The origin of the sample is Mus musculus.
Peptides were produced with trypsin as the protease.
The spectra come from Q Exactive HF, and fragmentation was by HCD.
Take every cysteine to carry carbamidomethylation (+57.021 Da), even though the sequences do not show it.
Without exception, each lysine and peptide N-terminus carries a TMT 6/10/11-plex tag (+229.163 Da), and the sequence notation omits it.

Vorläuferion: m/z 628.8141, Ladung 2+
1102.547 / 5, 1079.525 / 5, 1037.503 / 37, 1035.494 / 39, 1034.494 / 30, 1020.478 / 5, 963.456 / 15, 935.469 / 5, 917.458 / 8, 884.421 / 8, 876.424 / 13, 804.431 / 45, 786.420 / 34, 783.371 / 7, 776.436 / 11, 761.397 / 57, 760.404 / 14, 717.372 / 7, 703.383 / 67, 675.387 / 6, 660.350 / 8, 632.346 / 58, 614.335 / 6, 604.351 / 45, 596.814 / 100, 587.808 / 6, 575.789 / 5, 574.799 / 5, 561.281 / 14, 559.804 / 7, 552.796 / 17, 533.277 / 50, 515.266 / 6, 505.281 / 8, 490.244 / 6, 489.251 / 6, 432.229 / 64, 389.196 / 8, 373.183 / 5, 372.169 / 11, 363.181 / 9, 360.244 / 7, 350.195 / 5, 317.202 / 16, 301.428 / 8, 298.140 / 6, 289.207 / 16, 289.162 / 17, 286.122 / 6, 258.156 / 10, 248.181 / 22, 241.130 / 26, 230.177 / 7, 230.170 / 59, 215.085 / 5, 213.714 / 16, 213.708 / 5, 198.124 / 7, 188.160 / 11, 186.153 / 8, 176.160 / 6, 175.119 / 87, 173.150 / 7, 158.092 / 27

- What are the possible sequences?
  SDTVATMM(ox)R
Probability: 98%
Could also be: none close

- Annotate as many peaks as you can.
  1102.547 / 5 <unknown>, 1079.525 / 5 <unknown>, 1037.503 / 37 <unknown>, 1035.494 / 39 <unknown>, 1034.494 / 30 <unknown>, 1020.478 / 5 <unknown>, 963.456 / 15 <unknown>, 935.469 / 5 <b7>, 917.458 / 8 <b7-18>, 884.421 / 8 <unknown>, 876.424 / 13 <y8-64>, 804.431 / 45 <b6>, 786.420 / 34 <b6-18>, 783.371 / 7 <unknown>, 776.436 / 11 <a6>, 761.397 / 57 <y7-64>, 760.404 / 14 <unknown>, 717.372 / 7 <unknown>, 703.383 / 67 <b5>, 675.387 / 6 <a5>, 660.350 / 8 <y6-64>, 632.346 / 58 <b4>, 614.335 / 6 <b4-18>, 604.351 / 45 <a4>, 596.814 / 100 <prec-64(2+)>, 587.808 / 6 <unknown>, 575.789 / 5 <unknown>, 574.799 / 5 <unknown>, 561.281 / 14 <y5-64>, 559.804 / 7 <unknown>, 552.796 / 17 <unknown>, 533.277 / 50 <b3>, 515.266 / 6 <b3-18>, 505.281 / 8 <a3>, 490.244 / 6 <y4-64>, 489.251 / 6 <unknown>, 432.229 / 64 <b2>, 389.196 / 8 <y3-64>, 373.183 / 5 <unknown>, 372.169 / 11 <unknown>, 363.181 / 9 <unknown>, 360.244 / 7 <unknown>, 350.195 / 5 <unknown>, 317.202 / 16 <b1>, 301.428 / 8 <unknown>, 298.140 / 6 <unknown>, 289.207 / 16 <a1>, 289.162 / 17 <unknown>, 286.122 / 6 <unknown>, 258.156 / 10 <y2-64>, 248.181 / 22 <unknown>, 241.130 / 26 <unknown>, 230.177 / 7 <unknown>, 230.170 / 59 <tag ion>, 215.085 / 5 <unknown>, 213.714 / 16 <unknown>, 213.708 / 5 <unknown>, 198.124 / 7 <unknown>, 188.160 / 11 <unknown>, 186.153 / 8 <unknown>, 176.160 / 6 <unknown>, 175.119 / 87 <y1>, 173.150 / 7 <unknown>, 158.092 / 27 <y1-17>